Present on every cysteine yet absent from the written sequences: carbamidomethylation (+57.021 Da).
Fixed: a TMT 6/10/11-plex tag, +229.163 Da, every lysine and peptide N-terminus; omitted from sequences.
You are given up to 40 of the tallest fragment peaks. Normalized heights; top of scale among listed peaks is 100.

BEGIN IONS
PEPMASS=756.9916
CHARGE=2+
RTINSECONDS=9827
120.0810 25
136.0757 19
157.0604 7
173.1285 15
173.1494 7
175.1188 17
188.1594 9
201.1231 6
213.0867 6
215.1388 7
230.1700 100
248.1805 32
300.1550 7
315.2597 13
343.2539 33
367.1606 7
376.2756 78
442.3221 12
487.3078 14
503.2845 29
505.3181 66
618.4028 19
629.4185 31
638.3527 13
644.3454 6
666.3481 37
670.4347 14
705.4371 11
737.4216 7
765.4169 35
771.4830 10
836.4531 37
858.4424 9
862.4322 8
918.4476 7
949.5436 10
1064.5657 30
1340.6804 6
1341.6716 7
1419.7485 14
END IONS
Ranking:
1) LVLDTLPGVK, 0.99
Molecular formula: C65[13C]8H127N13[15N]2O18
Monoisotopic mass: 1511.9693 Da
Share of listed intensity explained: 35%
Cleavages seen: 6 of 9
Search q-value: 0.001
Protein: Regulator of G-protein signaling 14 (RGS14, O43566)
Species: Homo sapiens
Precursor neutral mass: 1511.969 Da
Assignments:
| m/z | ion |
|---|---|
| 230.1700 | intact tag |
| 315.2597 | a(1) |
| 343.2539 | b(1) |
| 376.2756 | y(1) |
| 442.3221 | b(2) |
| 629.4185 | y(4) |
| 670.4347 | b(4) |
| 771.4830 | b(5) |

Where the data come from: Species of origin: Homo sapiens. Proteins were subjected to digestion with trypsin. Instrument used: Q Exactive. Fragmentation used: HCD.